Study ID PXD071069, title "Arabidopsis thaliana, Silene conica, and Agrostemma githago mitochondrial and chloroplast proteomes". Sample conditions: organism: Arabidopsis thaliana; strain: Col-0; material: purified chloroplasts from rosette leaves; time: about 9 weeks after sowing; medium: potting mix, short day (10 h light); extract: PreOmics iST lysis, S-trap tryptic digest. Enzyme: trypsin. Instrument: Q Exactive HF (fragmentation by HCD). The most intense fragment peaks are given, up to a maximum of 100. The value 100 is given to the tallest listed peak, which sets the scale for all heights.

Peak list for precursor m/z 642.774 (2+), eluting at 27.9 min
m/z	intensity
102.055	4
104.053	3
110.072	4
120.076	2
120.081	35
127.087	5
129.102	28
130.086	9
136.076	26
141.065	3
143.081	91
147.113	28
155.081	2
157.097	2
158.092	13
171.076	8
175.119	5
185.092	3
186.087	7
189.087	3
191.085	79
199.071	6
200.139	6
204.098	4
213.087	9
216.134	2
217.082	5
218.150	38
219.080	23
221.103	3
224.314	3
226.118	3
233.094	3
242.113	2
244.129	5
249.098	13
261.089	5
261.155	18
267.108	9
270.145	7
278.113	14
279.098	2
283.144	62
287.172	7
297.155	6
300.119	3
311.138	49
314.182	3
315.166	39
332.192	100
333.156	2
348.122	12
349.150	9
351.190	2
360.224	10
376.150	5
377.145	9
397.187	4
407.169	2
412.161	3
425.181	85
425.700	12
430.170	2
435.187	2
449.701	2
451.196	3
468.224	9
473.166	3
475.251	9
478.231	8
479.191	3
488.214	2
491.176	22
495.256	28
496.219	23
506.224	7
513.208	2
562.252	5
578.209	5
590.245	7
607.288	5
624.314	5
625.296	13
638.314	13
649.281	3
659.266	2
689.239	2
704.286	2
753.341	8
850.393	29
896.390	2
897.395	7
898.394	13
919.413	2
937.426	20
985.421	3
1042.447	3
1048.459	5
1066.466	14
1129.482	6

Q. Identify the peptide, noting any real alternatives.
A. SMESPDYDVNK 99%

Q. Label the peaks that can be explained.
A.
102.055	Imm-E
104.053	Imm-M
129.102	y(1)-18
130.086	y(1)-17
136.076	Imm-Y
147.113	y(1)
191.085	a(2)
219.080	b(2)
244.129	y(2)-17
261.155	y(2)
300.119	internal SPD
348.122	b(3)
360.224	y(3)
376.150	internal PDY
425.700	y(7)^2+
475.251	y(4)
491.176	internal PDYD
590.245	internal PDYDV
638.314	y(5)
704.286	internal PDYDVN
753.341	y(6)
850.393	y(7)
919.413	y(8)-18
937.426	y(8)
1048.459	y(9)-18
1066.466	y(9)

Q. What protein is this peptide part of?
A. Pheophorbide a oxygenase, chloroplastic (PAO, Q9FYC2, Arabidopsis thaliana), residues 391 to 401; the same sequence is also encoded elsewhere (other genes: 2).

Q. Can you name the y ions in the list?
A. y1, y2, y3, y4, y5, y6, y7, y8 and y9.